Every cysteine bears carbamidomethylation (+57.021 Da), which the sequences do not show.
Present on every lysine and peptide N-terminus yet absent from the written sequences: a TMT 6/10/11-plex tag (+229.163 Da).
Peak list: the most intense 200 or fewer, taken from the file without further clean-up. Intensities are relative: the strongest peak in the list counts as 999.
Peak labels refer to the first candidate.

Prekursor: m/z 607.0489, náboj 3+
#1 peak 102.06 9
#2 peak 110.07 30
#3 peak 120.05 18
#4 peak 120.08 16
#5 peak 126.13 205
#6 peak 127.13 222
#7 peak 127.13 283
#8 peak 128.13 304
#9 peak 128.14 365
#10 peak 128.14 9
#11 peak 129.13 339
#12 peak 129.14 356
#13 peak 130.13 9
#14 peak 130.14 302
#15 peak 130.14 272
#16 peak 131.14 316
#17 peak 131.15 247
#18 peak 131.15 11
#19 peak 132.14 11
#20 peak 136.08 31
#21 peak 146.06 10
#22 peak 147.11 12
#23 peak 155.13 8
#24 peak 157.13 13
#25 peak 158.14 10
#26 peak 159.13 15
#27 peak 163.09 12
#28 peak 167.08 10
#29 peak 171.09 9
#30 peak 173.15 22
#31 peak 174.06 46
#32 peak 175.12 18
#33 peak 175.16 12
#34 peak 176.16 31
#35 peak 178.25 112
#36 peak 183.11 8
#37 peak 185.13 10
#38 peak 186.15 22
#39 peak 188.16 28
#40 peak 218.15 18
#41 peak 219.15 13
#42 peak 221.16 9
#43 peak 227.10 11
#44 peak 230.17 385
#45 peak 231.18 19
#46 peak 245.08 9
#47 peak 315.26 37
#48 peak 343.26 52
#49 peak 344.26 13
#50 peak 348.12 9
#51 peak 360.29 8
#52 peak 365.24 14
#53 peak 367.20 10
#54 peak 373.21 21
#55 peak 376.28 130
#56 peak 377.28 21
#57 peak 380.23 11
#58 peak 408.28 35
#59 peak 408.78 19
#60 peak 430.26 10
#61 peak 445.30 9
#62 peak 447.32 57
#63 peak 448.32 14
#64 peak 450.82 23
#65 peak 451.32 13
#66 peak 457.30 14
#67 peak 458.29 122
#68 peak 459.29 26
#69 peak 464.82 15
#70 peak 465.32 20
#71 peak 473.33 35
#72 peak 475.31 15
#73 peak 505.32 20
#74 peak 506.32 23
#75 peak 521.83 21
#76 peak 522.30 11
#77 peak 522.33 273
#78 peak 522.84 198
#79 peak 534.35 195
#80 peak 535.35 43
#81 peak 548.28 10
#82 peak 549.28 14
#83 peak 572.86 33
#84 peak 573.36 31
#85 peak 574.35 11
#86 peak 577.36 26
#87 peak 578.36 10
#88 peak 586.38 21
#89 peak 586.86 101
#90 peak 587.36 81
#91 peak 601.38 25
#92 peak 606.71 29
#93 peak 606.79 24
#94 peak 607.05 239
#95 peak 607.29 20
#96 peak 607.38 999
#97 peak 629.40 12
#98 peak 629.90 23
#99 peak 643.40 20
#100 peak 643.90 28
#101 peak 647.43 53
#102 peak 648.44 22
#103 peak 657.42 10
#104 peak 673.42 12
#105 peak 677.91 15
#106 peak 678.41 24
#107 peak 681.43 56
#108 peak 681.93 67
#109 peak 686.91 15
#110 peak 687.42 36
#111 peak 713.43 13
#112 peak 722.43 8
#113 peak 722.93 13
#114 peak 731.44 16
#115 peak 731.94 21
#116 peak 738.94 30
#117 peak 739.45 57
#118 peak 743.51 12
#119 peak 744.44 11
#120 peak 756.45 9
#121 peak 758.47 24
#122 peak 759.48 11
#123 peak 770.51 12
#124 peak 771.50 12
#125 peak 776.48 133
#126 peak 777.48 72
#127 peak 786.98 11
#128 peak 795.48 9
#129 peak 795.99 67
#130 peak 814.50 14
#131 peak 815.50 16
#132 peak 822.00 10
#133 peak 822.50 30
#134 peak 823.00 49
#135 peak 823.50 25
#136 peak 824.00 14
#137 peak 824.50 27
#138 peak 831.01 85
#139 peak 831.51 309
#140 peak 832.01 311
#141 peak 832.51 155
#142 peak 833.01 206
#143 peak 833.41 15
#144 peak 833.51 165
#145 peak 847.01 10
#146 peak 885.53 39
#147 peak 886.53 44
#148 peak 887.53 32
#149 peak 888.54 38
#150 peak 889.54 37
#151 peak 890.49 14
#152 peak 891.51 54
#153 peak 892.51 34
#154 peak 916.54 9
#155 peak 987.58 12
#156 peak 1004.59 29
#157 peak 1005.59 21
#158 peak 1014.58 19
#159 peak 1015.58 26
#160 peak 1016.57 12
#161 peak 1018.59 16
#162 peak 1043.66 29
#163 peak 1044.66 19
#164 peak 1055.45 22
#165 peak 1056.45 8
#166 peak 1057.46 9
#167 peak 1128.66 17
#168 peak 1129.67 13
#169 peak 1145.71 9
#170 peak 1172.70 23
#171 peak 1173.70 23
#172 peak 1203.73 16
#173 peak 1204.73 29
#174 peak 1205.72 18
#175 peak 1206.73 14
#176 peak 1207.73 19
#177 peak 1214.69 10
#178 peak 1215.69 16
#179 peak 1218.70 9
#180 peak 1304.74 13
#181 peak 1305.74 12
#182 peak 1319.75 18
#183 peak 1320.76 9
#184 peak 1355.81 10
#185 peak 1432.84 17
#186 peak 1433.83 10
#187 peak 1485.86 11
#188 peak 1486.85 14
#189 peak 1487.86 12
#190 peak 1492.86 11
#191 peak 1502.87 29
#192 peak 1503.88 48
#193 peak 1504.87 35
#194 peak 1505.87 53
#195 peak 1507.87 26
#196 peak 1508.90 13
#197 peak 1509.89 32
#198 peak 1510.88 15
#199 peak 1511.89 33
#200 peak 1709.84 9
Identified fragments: 376.28 (y1 +K) | 447.32 (y2 +A) | 534.35 (y3 +S) | 647.43 (y4 +I) | 776.48 (y5 +E) | 891.51 (y6 +D) | 1004.59 (y7 +L) | 681.43 (y8++ +K) | 738.94 (y9++ +D) | 343.26 (b1 +L) | 458.29 (b2 +D) | 408.28 (b3++ +K) | 464.82 (b4++ +L) | 1043.66 (b5 +D) | 522.33 (b5++) | 1172.70 (b6 +E) | 586.86 (b6++) | 643.40 (b7++ +I) | 686.91 (b8++ +S) | 722.43 (b9++ +A) | 758.47 (y5-H2O) | 380.23 (y5-NH3++) | 677.91 (b8-H2O++) | 713.43 (b9-H2O++) | 315.26 (a1) | 607.05 (prec+++) | 586.38 (DKL internal) | 102.06 (imm. E) | 230.17 (whole tag) | 126.13 (reporter ion) | 127.13 (reporter ion) | 127.13 (reporter ion) | 128.13 (reporter ion) | 128.14 (reporter ion) | 128.14 (reporter ion) | 129.13 (reporter ion) | 129.14 (reporter ion) | 130.13 (reporter ion) | 130.14 (reporter ion) | 130.14 (reporter ion) | 131.14 (reporter ion) | 131.15 (reporter ion) | 131.15 (reporter ion) | 132.14 (reporter ion isotope) | 231.18 (whole tag isotope) | 344.26 (b1 isotope) | 377.28 (y1 isotope) | 408.78 (b3++ isotope) | 448.32 (y2 isotope) | 459.29 (b2 isotope) | 522.84 (b5++ isotope) | 535.35 (y3 isotope) | 587.36 (b6++ isotope) | 643.90 (b7++ isotope) | 648.44 (y4 isotope) | 678.41 (b8-H2O++ isotope) | 681.93 (y8++ isotope) | 722.93 (b9++ isotope) | 759.48 (y5-H2O isotope) | 777.48 (y5 isotope) | 892.51 (y6 isotope) | 1005.59 (y7 isotope) | 1044.66 (b5 isotope) | 1173.70 (b6 isotope)
Match: LDKLDEISAK
ID confidence: very strong, 99%
Mods: only the fixed ones | Mass error: +9.8 ppm | Intensity explained: 57% | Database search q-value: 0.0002 | Taxon: Desulfitobacterium hafniense | Observed mass: 1818.125 Da

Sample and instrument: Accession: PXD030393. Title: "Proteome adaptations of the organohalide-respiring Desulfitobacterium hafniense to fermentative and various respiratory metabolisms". The biological material was derived from Desulfitobacterium hafniense DCB-2. Cell pellets sonicated, SDS-solubilised, FASP digestion with Lys-C/trypsin, TMT10plex labelling, pooled, OFF-Gel fractionation into 12 fractions; nano RP C18 LC on Orbitrap Fusion Lumos, top-speed DDA with HCD. Sample conditions: strain: DCB-2; material: cells; extract: OFF-Gel peptide fraction; fraction: 02. For digestion, trypsin was used. Fragmentation was carried out by HCD, with Orbitrap Fusion Lumos as the instrument.